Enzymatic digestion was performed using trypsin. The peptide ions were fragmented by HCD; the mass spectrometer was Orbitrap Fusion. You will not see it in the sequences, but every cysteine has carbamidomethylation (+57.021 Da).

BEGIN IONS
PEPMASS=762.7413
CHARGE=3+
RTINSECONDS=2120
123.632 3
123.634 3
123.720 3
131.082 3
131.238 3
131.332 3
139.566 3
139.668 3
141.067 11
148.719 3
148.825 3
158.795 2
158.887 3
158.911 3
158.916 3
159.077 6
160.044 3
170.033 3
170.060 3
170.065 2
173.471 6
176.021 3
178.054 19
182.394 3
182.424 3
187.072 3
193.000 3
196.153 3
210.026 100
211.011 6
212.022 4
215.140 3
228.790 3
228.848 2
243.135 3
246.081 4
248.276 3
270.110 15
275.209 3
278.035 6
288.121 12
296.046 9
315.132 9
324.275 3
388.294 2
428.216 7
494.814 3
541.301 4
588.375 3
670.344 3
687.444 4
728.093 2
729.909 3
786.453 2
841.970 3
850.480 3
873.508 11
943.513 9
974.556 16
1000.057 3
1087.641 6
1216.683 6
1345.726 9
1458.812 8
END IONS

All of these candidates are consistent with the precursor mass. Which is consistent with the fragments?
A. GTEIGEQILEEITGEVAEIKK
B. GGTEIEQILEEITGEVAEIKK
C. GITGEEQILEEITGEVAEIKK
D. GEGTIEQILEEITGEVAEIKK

Pick A, GTEIGEQILEEITGEVAEIKK. Matching the b and y ions to the spectrum gives 17 for A, 13 for B, 13 for C and 14 for D.

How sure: 99%
Peaks accounted for:
275.209	y2
388.294	y3
588.375	y5
687.444	y6
873.508	y8
974.556	y9
1087.641	y10
1216.683	y11
1345.726	y12
1458.812	y13
729.909	y13(2+)
786.453	y14(2+)
850.480	y15(2+)
943.513	y17(2+)
1000.057	y18(2+)
159.077	b2
288.121	b3
841.970	y15-17(2+)
141.067	b2-18
270.110	b3-18
131.082	a2
315.132	internal GEQ
428.216	internal IGEQ